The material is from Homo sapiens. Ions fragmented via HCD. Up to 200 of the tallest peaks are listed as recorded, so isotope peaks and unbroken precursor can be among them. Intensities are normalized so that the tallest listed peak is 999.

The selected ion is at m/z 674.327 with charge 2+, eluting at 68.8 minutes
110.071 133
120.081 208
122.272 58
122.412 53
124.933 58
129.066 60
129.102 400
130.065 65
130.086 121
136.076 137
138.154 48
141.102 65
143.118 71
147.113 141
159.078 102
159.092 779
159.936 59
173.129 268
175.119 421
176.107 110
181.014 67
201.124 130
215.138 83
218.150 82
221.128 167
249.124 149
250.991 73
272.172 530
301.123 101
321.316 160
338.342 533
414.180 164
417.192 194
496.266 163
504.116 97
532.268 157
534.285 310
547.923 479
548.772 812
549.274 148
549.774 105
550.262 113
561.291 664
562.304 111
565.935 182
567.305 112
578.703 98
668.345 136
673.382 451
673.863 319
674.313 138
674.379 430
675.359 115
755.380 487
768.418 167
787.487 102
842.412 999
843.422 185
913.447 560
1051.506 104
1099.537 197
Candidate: FTWASSTASHPR
ID confidence: 0.99
Chemical formula: C60H86N18O18; Theoretical neutral mass: 1346.6367 Da; Share of listed intensity explained: 41%; Cleavages seen: 9 of 11; Protein: Carbohydrate sulfotransferase 6 (CHST6, Q9GZX3); Species: Homo sapiens; Measured neutral mass: 1346.639 Da; Order taken from the database: F1-T2, S9-H10
Peak annotations:
110.07 H immonium
120.08 F immonium
159.08 int. AS
159.09 W immonium
175.12 y1
221.13 a2
249.12 b2
272.17 y2
417.19 b3-H2O
496.27 y4
550.26 y10 2+
567.31 y5
668.35 y6
755.38 y7
842.41 y8
843.42 y8 isotope
913.45 y9
1099.54 y10